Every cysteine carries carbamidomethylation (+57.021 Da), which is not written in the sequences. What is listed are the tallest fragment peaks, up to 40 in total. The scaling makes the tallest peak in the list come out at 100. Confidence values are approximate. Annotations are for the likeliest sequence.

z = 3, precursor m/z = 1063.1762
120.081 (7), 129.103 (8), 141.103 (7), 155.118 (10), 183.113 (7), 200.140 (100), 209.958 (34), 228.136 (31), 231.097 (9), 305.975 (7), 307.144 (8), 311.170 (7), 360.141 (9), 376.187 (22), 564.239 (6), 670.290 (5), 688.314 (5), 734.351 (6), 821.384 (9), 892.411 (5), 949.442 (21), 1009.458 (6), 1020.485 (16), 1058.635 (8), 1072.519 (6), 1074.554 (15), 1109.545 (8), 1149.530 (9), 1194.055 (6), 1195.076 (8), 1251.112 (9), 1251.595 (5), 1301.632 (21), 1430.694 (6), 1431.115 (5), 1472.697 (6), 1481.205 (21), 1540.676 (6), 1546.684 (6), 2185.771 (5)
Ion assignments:
a2: 200.140
b2: 228.136
int(VEF): 376.187
y9: 949.442
y10: 1020.485
y7: 821.384
y11: 1149.530
int(TE): 231.097
int(TEE): 360.141
y2: 307.144
y1-H2O: 129.103
Imm-F: 120.081
b3-H2O: 311.170
y21++: 1194.055
y6: 734.351
y4: 564.239
y19++: 1072.519
y8: 892.411
b6: 688.314
Candidate: NITEETLNETVEFKDFKEAGASGIEQCK (prob. 90%)
Precursor mass error: +1.3 ppm; From protein: Spore coat protein CotB (cotB, Q18C29); Protein positions: 247-274; Organism: Clostridioides difficile; Observed mass: 3186.507 Da; Order taken from the database: N1-I2, T3-T6, N8-E9, T10-K17, G23-I24, E25-Q26, C27-K28

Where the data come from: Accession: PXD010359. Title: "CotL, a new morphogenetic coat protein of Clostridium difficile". Taxonomy: Clostridioides difficile 630. The protease used was trypsin. MS/MS on Q Exactive HF, fragmentation by HCD.